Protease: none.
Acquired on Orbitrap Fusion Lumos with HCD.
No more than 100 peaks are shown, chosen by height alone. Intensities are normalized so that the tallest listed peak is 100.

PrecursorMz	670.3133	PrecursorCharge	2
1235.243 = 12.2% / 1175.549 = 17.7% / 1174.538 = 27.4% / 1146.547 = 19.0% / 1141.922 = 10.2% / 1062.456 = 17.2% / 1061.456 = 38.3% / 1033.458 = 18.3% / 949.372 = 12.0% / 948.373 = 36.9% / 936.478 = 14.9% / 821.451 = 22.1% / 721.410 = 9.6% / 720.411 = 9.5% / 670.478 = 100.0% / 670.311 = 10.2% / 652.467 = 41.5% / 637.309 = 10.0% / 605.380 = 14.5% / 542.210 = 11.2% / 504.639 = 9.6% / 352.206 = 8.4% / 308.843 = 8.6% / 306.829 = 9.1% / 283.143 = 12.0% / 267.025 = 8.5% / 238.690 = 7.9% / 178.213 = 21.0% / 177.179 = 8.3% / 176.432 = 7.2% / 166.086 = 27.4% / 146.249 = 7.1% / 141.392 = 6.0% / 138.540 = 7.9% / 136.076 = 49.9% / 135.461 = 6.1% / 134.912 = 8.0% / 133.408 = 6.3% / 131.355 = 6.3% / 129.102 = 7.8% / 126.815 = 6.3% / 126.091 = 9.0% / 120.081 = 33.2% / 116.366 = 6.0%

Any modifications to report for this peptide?
Reportable modification: yes; cyclisation to pyroglutamate on the N-terminus.

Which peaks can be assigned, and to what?
y1 +F = 166.086 | y5 = 605.380 | y6 +D = 720.411 | y7 +T = 821.451 | y8 +D = 936.478 | b8 = 948.373 | b9 +L = 1061.456 | b10 +I = 1174.538 | a9 = 1033.458 | a10 = 1146.547 | precursor²⁺ = 670.311 | imm F = 120.081 | imm Y = 136.076 | b8 M+1 = 949.372 | b9 M+1 = 1062.456 | b10 M+1 = 1175.549

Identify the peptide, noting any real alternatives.
[Gln->pyro-Glu]-QEYDTDGRLIF (0.99)